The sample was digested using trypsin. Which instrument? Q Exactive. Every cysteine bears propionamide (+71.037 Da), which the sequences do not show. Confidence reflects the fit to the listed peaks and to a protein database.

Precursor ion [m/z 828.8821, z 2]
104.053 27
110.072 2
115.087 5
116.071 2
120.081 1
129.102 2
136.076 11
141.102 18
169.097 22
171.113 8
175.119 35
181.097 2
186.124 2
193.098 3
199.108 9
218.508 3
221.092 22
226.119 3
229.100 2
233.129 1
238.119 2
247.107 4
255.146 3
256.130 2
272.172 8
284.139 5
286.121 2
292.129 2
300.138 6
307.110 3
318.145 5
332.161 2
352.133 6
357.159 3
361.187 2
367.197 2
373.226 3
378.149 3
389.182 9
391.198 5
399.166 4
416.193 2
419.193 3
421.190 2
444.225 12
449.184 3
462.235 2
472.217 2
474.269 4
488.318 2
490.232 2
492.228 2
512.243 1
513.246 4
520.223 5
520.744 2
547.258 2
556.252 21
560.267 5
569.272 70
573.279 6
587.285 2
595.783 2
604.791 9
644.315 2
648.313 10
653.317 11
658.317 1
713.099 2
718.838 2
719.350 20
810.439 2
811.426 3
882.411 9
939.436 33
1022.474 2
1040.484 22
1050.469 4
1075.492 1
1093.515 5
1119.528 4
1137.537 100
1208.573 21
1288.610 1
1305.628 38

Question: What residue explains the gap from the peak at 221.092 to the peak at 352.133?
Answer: A difference of 131.041 is observed; it matches methionine (M), residue mass 131.040.

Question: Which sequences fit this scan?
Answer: YGMPAPTGYACTTPR
P(correct): 99%

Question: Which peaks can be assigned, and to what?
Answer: 175.119 (y1), 272.172 (y2), 474.269 (y4), 648.313 (y5), 719.350 (y6), 882.411 (y7), 939.436 (y8), 1040.484 (y9), 520.744 (y9^2), 1137.537 (y10), 569.272 (y10^2), 1208.573 (y11), 604.791 (y11^2), 1305.628 (y12), 653.317 (y12^2), 718.838 (y13^2), 221.092 (b2), 352.133 (b3), 449.184 (b4), 520.223 (b5), 255.146 (y2-NH3), 1022.474 (y9-H2O), 1119.528 (y10-H2O), 560.267 (y10-H2O^2), 595.783 (y11-H2O^2), 1288.610 (y12-NH3), 644.315 (y12-H2O^2), 193.098 (a2), 421.190 (a4), 492.228 (a5), 141.102 (PA-CO internal), 169.097 (PA internal), 171.113 (PT-CO internal), 181.097 (PT-H2O internal), 199.108 (PT internal), 229.100 (MP internal), 238.119 (PTG-H2O internal), 256.130 (PTG internal), 286.121 (GMP internal), 292.129 (GYA internal), 300.138 (MPA internal), 357.159 (GMPA internal), 367.197 (PAPT internal), 419.193 (PTGY internal), 490.232 (PTGYA internal), 587.285 (PAPTGY internal), 104.053 (immonium M), 136.076 (immonium Y)

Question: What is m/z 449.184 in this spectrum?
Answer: Assignment for m/z 449.184: b4, i.e. the first 4 residues (YGMP), charge 1+.